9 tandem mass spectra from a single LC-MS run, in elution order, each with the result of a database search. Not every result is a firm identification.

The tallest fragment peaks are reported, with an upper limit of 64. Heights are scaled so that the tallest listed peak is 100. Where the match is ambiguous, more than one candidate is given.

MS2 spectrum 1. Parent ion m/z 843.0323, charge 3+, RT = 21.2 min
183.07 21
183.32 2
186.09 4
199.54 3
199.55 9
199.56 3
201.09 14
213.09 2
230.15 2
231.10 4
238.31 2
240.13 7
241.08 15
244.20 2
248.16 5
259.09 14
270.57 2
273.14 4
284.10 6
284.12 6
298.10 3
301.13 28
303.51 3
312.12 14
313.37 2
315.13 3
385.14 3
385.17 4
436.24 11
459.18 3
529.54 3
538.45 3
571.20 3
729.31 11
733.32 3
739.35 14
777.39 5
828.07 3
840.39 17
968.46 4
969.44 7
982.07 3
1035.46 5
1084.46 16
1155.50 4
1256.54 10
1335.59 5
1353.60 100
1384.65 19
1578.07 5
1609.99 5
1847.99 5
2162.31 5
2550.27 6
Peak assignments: b2-H2O+ = 183.07, int(NA) = 186.09, b2+ = 201.09, int(ET-H2O) = 213.09, y2-H2O+ = 230.15, int(ET) = 231.10, int(EE-H2O) = 241.08, y2+ = 248.16, int(EE) = 259.09, b3-H2O+ = 312.12, int(NAE) = 315.13, int(PTAD) = 385.17, y4+ = 436.24, y21+++ = 733.32, y7+ = 739.35, y8+ = 840.39, y9+ = 969.44, y10+ = 1084.46, y11+ = 1155.50, y12+ = 1256.54, y13-H2O+ = 1335.59, y13+ = 1353.60
Ranked matches:
  EAEEGTDNAEKPTADETSTN(deam)STTK (0.85)
Modified residues: deamidation on N20
Share of listed intensity explained: 63%
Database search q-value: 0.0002

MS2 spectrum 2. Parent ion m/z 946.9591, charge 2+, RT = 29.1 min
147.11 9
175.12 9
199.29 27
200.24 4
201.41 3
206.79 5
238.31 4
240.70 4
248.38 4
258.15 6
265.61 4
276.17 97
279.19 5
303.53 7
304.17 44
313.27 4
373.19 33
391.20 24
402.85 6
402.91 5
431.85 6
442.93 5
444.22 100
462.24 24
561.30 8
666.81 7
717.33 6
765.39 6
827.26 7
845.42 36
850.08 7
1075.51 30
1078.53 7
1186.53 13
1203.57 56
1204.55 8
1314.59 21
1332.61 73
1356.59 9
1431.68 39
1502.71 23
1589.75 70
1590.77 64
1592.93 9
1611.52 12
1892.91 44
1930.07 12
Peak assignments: y1+ = 147.11, y2-H2O+ = 258.15, a2+ = 276.17, b2+ = 304.17, b3-H2O+ = 373.19, b3+ = 391.20, b4-H2O+ = 444.22, b4+ = 462.24, b5+ = 561.30, y12++ = 666.81, y8+ = 845.42, y10+ = 1075.51, y11+ = 1203.57, y12-H2O+ = 1314.59, y12+ = 1332.61, y13+ = 1431.68, y14+ = 1502.71, y15+ = 1589.75, parent+ = 1892.91
Ranked matches:
  (cam)-VFSAVEQTEGNRGNAEK (0.65)

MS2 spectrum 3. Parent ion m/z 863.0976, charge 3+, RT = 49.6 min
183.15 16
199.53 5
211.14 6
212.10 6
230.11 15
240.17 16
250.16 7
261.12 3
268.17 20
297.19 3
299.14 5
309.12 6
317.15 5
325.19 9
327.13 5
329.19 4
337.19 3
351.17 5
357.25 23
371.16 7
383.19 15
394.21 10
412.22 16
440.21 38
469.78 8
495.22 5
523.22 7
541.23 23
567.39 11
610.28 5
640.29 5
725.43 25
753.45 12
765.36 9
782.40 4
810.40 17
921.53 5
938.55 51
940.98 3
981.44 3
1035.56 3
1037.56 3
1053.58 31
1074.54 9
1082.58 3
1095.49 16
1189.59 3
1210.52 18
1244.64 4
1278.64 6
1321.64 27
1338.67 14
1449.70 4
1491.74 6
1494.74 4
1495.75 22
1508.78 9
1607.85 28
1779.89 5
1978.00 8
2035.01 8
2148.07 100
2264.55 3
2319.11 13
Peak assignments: int(PI-CO) = 183.15, int(PI) = 211.14, a3+ = 240.17, b3-H2O+ = 250.16, b3+ = 268.17, a4+ = 297.19, b4+ = 325.19, y3+ = 329.19, int(PTGD) = 371.16, int(PIGD) = 383.19, a5+ = 412.22, b5+ = 440.21, y9++ = 469.78, int(P(ox)GPTGD) = 541.23, b7+ = 610.28, y7+ = 725.43, y9-NH3+ = 921.53, y9+ = 938.55, y19++ = 940.98, y10-H2O+ = 1035.56, y10+ = 1053.58, y22++ = 1074.54, y13-NH3+ = 1321.64, y13+ = 1338.67, y15-NH3+ = 1491.74, y15+ = 1508.78, y16+ = 1607.85, y18+ = 1779.89, y20+ = 1978.00, y21+ = 2035.01, y22+ = 2148.07
Ranked matches:
  GPIGDP(ox)GPTGDVGLP(ox)GDDGRP(ox)GLLGPR (0.75)

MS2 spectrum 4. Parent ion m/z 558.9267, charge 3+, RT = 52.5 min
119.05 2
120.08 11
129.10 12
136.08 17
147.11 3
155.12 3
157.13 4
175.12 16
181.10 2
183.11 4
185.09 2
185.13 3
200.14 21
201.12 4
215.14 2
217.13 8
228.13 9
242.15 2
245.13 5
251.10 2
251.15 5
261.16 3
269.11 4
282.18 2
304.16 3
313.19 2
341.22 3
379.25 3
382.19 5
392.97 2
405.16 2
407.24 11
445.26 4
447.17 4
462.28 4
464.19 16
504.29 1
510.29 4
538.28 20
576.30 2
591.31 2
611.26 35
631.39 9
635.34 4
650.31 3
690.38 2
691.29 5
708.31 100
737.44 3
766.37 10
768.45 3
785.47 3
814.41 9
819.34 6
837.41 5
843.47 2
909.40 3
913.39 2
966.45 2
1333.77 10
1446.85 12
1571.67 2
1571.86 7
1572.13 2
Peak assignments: imm(F) = 120.08, a2+ = 129.10, y1+ = 175.12, int(PF-CO) = 217.13, int(PF) = 245.13, int(LH) = 251.15, int(HM) = 269.11, y2+ = 304.16, a4+ = 379.25, int(LHM) = 382.19, int(PFC(cam)) = 405.16, b4+ = 407.24, y3-NH3+ = 447.17, y3+ = 464.19, a5+ = 510.29, b5+ = 538.28, y4+ = 611.26, b6+ = 635.34, y5-NH3+ = 691.29, y5+ = 708.31, b7+ = 766.37, y6-H2O+ = 819.34, b8+ = 837.41, b9+ = 966.45
Ranked matches:
  GVLHMPMAEPFC(cam)ER as its M+1 isotope (0.99)
Modified residues: carbamidomethylation on C12
Share of listed intensity explained: 62%
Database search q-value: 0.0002
Taxon: Schistosoma mansoni

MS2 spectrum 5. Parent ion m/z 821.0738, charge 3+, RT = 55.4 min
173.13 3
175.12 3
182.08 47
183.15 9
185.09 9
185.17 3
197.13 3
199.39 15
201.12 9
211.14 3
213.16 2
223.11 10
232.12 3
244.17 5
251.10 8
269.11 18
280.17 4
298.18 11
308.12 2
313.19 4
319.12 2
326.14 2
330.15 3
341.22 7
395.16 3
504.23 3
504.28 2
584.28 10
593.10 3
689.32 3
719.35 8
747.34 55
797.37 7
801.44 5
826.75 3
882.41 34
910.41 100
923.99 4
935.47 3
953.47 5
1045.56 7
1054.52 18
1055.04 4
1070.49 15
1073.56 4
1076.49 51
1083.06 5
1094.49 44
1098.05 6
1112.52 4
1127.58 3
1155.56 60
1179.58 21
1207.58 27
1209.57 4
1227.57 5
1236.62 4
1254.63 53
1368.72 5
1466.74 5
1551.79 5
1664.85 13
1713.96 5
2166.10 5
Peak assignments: int(SI-CO) = 173.13, y1+ = 182.08, int(PL-CO) = 183.15, int(PS) = 185.09, int(IV-CO) = 185.17, int(SI) = 201.12, int(PL) = 211.14, int(IV) = 213.16, y2-H2O+ = 251.10, y2+ = 269.11, int(PSI-H2O) = 280.17, int(PSI) = 298.18, y3-H2O+ = 308.12, int(SSSG) = 319.12, y3+ = 326.14, y4-H2O+ = 395.16, b7++ = 504.23, b4+ = 584.28, a5+ = 719.35, b5+ = 747.34, y8+ = 797.37, a6+ = 882.41, b6+ = 910.41, y9+ = 953.47, y10+ = 1054.52, b8-H2O+ = 1076.49, b8+ = 1094.49, y11+ = 1155.56, a9+ = 1179.58, b9+ = 1207.58, y12-H2O+ = 1236.62, y12+ = 1254.63, b13+ = 1664.85
Ranked matches:
  RYTYYYPSIVTTRPLSSSGSY (0.99)
Modified residues: none
Share of listed intensity explained: 81%
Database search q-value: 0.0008

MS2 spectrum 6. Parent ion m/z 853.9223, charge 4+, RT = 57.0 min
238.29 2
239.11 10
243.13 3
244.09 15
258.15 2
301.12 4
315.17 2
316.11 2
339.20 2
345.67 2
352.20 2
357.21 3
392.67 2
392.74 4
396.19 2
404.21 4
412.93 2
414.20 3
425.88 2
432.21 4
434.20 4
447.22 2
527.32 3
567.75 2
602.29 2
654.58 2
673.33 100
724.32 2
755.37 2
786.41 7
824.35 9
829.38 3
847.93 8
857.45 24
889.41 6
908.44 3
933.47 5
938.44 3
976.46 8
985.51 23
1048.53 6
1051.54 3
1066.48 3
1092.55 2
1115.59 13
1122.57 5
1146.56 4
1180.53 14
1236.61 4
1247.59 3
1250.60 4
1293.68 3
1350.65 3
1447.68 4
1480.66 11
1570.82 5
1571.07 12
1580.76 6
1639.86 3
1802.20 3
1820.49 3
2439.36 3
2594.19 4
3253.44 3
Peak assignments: b3-H2O+ = 244.09, int(SGL) = 258.15, b4-H2O+ = 301.12, int(DEA) = 316.11, int(SGLV) = 357.21, a5+ = 404.21, b5-H2O+ = 414.20, b5+ = 432.21, y6+ = 673.33, y13++ = 755.37, y7+ = 786.41, y8+ = 857.45, y17++ = 933.47, y9+ = 985.51, y10+ = 1122.57, y11+ = 1236.61, b12+ = 1247.59, b14+ = 1447.68, y14+ = 1580.76
Ranked matches:
  SSSGLVEWGTKDEAVTALALC(cam)NHQAIPNTEGR as its M+1 isotope (0.90)
Modified residues: carbamidomethylation on C21
Share of listed intensity explained: 53%
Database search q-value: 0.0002
Taxon: Schistosoma mansoni

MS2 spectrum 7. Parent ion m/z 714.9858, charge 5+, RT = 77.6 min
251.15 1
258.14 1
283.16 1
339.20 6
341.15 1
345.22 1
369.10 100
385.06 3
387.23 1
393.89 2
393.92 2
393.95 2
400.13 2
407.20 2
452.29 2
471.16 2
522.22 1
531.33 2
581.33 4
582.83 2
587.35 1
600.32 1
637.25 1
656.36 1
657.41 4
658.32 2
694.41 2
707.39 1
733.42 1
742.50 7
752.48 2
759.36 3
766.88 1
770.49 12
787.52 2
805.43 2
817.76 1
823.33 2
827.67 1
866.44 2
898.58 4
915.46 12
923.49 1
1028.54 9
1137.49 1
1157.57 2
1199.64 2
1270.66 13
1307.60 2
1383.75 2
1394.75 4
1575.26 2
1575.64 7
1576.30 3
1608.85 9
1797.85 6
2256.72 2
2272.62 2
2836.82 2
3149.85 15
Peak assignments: int(GVT) = 258.14, int(PQI) = 339.20, int(LSSV) = 387.23, int(PQIL) = 452.29, int(PQILE) = 581.33, b12++ = 656.36, y6+ = 658.32, int(PQILEI) = 694.41, y7+ = 759.36, b16-H2O++ = 866.44, y9+ = 915.46, b17-NH3++ = 923.49, y10+ = 1028.54, y11+ = 1157.57, y12+ = 1270.66, y13+ = 1383.75, b13-H2O+ = 1394.75, y15+ = 1608.85
Ranked matches:
  KKPDVDELSSVLTYSSIVPQILEIGVTHEASSK as its M+1 isotope (0.90)
Modified residues: none
Share of listed intensity explained: 27%
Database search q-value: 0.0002
Taxon: Schistosoma mansoni

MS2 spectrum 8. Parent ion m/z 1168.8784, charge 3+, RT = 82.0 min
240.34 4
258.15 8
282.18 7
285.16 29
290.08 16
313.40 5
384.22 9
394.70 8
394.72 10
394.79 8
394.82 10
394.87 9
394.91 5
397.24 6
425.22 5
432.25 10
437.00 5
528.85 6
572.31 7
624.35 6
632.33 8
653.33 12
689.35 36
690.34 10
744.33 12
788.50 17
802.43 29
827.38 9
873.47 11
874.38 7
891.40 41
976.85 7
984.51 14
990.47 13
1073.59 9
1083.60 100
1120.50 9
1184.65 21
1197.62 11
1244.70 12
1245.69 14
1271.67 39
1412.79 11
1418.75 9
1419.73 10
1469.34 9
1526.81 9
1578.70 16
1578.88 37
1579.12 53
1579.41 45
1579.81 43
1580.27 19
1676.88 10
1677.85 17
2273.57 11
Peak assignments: y2-H2O+ = 258.15, int(PLA) = 282.18, b3+ = 285.16, int(EC(cam)) = 290.08, b4+ = 384.22, y4+ = 432.25, y6+ = 632.33, y7+ = 689.35, b7+ = 744.33, y8+ = 802.43, y9+ = 873.47, b8+ = 891.40, b9+ = 990.47, y11+ = 1083.60, y12+ = 1184.65, y13+ = 1271.67, y14+ = 1418.75, y16-NH3+ = 1677.85
Ranked matches:
  (cam)-AGVVEC(cam)AFVESDVTEC(cam)EFFSTPLALGAEGVEK (0.30)

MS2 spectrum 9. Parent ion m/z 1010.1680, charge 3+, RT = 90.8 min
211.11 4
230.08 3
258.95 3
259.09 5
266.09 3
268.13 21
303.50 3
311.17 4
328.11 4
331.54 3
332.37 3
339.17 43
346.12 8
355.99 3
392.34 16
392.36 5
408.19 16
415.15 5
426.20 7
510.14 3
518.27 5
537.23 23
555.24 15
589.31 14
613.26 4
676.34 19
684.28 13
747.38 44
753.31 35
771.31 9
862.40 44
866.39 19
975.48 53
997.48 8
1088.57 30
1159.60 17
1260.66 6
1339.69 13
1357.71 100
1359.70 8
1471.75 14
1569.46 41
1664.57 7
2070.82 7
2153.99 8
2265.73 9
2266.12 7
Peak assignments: b2+ = 211.11, int(ND) = 230.08, int(EE) = 259.09, b3+ = 268.13, a4+ = 311.17, int(SEE-H2O) = 328.11, b4+ = 339.17, int(SEE) = 346.12, b5-H2O+ = 408.19, b5+ = 426.20, y4+ = 518.27, b6-H2O+ = 537.23, b6+ = 555.24, y5+ = 589.31, y6+ = 676.34, b7+ = 684.28, y7+ = 747.38, b8-H2O+ = 753.31, b8+ = 771.31, y8+ = 862.40, b9-H2O+ = 866.39, y9+ = 975.48, b10+ = 997.48, y10+ = 1088.57, y11+ = 1159.60, y12+ = 1260.66, y13-H2O+ = 1339.69, y13+ = 1357.71, y14+ = 1471.75
Ranked matches:
  IN(-nh3)GASEESLIFLNDANPTALLDASANTQR (0.70)

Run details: Source species: Schistosoma mansoni. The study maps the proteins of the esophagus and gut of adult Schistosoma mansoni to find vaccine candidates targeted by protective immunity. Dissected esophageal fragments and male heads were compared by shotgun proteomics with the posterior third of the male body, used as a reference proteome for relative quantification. Digestion enzyme: trypsin.